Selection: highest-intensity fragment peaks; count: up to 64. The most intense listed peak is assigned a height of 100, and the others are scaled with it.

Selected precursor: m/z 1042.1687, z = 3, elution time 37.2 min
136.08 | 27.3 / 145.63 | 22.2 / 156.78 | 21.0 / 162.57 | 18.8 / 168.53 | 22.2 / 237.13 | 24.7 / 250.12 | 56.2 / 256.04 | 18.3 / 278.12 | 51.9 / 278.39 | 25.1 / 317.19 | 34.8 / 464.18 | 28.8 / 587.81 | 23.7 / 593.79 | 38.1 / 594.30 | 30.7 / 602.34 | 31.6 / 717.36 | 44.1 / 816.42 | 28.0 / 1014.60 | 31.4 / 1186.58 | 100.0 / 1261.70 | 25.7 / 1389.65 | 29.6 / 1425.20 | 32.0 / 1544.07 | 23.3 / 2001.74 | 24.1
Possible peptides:
* NYADVLAEAQKLGYAESDPSADVDGLDAAR	uncertain
Fragment annotation: imm Y at 136.08, a2 at 250.12, b2 at 278.12, y3 at 317.19, b4 at 464.18, y12^2 at 593.79, y6 at 602.34, y7 at 717.36, y8 at 816.42, y12 at 1186.58

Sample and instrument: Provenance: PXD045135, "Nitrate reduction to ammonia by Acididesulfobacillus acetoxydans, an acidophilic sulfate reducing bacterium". Sample species: Acididesulfobacillus acetoxydans. Recorded for this sample: strain: DSM 29876; material: cells; medium: anoxic basal medium with glycerol and yeast extract; time: mid-exponential phase; treatment: nitrate as electron acceptor (20 mM nitrate). Protease for the digest: trypsin. Instrument used: Orbitrap Exploris 480. Fragmentation used: HCD.